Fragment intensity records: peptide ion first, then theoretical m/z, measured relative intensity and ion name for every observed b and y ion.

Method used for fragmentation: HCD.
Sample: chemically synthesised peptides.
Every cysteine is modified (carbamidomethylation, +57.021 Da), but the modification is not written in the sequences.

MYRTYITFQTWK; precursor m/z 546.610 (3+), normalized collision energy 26
```
  147.113,6 [y1]
  295.111,1 [b2]
  333.192,10 [y2]
  355.187,9 [y5++]
  358.165,12 [b5++]
  405.711,14 [y6++]
  414.707,5 [b6++]
  434.240,16 [y3]
  462.253,2 [y7++]
  465.231,13 [b7++]
  552.260,4 [b4]
  562.298,30 [y4]
  653.318,1 [b10++]
  672.359,10 [y10++]
  709.367,61 [y5]
  715.323,83 [b5]
  753.891,48 [y11++]
  810.414,100 [y6]
  828.407,41 [b6]
  923.499,11 [y7]
  929.455,16 [b7]
  1076.523,1 [b8]
```

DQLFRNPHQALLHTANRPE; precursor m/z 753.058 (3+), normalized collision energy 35
```
  148.060,3 [y1]
  244.093,38 [b2]
  245.113,13 [y2]
  330.677,1 [b5++]
  357.177,8 [b3]
  387.698,5 [b6++]
  401.214,4 [y3]
  412.704,22 [y7++]
  436.225,2 [b7++]
  469.246,3 [y8++]
  504.245,2 [b4]
  504.754,29 [b8++]
  515.257,6 [y4]
  525.788,2 [y9++]
  561.307,3 [y10++]
  568.783,79 [b9++]
  586.294,23 [y5]
  604.302,100 [b10++]
  625.336,4 [y11++]
  660.346,9 [b5]
  660.844,31 [b11++]
  687.342,54 [y6]
  693.865,3 [y12++]
  717.386,9 [b12++]
  742.392,5 [y13++]
  774.389,27 [b6]
  785.916,4 [b13++]
  799.413,1 [y14++]
  824.401,61 [y7]
  836.439,1 [b14++]
  871.442,3 [b7]
  877.464,4 [y15++]
  928.979,1 [b16++]
  937.485,29 [y8]
  950.998,6 [y16++]
  1007.540,7 [y17++]
  1008.501,18 [b8]
  1050.569,13 [y9]
  1121.606,15 [y10]
  1136.560,2 [b9]
  1207.597,1 [b10]
  1249.665,5 [y11]
  1320.681,2 [b11]
  1433.765,1 [b12]
```

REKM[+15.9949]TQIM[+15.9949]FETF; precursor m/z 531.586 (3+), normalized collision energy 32
```
  166.086,100 [y1]
  267.134,34 [y2]
  286.151,6 [b2]
  395.697,6 [b6++]
  414.246,5 [b3]
  452.239,17 [b7++]
  525.757,20 [b8++]
  543.245,5 [y4]
  561.281,5 [b4]
  599.291,14 [b9++]
  662.329,3 [b5]
  663.813,10 [b10++]
  714.336,2 [b11++]
  790.388,8 [b6]
  903.472,8 [b7]
  1050.507,3 [b8]
```